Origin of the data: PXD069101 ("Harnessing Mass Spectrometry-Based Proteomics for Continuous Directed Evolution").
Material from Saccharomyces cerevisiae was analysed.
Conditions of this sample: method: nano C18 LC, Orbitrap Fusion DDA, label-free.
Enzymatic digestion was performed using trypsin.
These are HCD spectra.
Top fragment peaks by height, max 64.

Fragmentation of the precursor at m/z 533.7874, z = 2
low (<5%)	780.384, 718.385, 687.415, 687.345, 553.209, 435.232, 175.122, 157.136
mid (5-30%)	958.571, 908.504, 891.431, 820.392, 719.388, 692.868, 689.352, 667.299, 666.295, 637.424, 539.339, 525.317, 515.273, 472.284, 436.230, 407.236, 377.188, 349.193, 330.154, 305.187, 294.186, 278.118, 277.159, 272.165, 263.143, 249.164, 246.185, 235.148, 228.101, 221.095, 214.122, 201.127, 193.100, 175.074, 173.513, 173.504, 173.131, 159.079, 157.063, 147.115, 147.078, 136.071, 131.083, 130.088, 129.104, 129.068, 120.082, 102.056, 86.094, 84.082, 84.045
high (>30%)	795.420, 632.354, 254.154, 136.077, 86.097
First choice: ASLYVPMTGK
How sure: very strong
Other candidates: none
PTMs: none; Calculated mass: 1065.5529 Da; Precursor error: +6.9 ppm; Bond coverage: 6 of 9; Source protein: Methylenetetrahydrofolate dehydrogenase [NAD(+)] (MTD1, Q02046); Residues: 288-297; Measured neutral mass: 1065.560 Da; Order not fixed by the main ion series: A1-S2, V5-P6, T8-G9
Fragment matches:
imm. Y: 136.077
imm. L/I: 86.097
y7: 795.420
y6: 632.354
b3-H2O: 254.154
y3: 305.187
y1-H2O: 129.104
int(LY-CO): 249.164
int(YV-CO): 235.148
int(LY): 277.159
y1: 147.115
b2: 159.079
a2: 131.083
int(SL-CO): 173.131
imm. K-NH3: 84.082
y5-H2O: 515.273
b3: 272.165
int(PMT): 330.154
y8: 908.504
int(YV): 263.143
a4: 407.236
y1-NH3: 130.088
int(SL): 201.127
y4: 436.230
b4: 435.232